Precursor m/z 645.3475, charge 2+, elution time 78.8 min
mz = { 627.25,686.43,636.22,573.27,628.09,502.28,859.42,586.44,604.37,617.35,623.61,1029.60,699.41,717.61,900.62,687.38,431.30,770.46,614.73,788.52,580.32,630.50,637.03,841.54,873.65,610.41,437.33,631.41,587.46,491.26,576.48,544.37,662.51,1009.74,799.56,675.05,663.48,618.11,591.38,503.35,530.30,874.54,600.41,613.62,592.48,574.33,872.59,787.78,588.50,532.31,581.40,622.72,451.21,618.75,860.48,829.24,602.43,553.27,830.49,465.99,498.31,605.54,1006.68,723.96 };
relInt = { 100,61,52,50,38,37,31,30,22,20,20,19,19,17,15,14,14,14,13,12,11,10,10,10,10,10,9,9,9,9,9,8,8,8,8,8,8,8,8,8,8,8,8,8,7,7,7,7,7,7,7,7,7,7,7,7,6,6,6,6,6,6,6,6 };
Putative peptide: IFETILAAFQH
Match confidence: 99%
Modifications: none | Elemental formula: C62H92N14O16 | Cleavages seen: 8 of 10 | Protein's organism: Sus scrofa | Peptide ends: one end was not made by the enzyme | Residues whose order the peaks leave open: I1-F2, Q10-H11
Fragment annotation:
431.30	y3
502.28	y4
573.27	y5
686.43	y6
799.56	y7
900.62	y8
1029.60	y9
491.26	b4
604.37	b5
717.61	b6
788.52	b7
859.42	b8
1006.68	b9
586.44	b5-H2O
699.41	b6-H2O
770.46	b7-H2O
841.54	b8-H2O
636.22	p-H2O++
503.35	y4 isotope
574.33	y5 isotope
587.46	b5-H2O isotope
605.54	b5 isotope
687.38	y6 isotope
860.48	b8 isotope

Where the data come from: Peptides were generated by digestion with trypsin. MS2 spectra: CID, acquired on LTQ Orbitrap Velos. Fragment masses are of low resolution, good to about 0.5 m/z.